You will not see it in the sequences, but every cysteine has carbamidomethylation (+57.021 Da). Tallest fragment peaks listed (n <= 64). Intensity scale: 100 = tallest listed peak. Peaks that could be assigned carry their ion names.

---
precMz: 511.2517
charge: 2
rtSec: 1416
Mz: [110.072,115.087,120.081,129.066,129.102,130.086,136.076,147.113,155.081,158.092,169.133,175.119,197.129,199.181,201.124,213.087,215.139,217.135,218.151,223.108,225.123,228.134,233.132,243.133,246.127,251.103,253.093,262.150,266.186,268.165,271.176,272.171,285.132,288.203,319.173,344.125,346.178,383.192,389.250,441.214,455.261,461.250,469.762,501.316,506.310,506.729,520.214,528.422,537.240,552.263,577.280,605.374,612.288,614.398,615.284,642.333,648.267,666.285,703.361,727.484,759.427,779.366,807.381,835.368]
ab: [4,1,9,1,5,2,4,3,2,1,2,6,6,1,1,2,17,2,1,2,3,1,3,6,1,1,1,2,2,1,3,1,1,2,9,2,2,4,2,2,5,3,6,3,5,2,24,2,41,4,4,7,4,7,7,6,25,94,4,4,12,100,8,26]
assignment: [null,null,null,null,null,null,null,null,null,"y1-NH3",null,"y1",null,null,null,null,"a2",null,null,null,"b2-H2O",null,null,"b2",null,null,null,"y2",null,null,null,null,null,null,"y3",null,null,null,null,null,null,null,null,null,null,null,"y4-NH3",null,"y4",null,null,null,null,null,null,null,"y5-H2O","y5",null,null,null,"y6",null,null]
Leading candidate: ELLEW[+31.9898]GSR
Probability: 90%
Chemical formula: C44H68N12O16
Matched intensity: 62%
Residues the ladder does not order: E1-L2

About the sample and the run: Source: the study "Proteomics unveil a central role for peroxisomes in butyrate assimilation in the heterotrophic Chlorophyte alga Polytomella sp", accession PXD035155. The sample comes from Polytomella sp. SAG 198.80. Sample conditions: strain: SAG 198.80; material: cells; medium: HBP medium with butyrate (1 gC/L); time: exponential growth phase. The protease here was trypsin. Instrument | Q Exactive HF.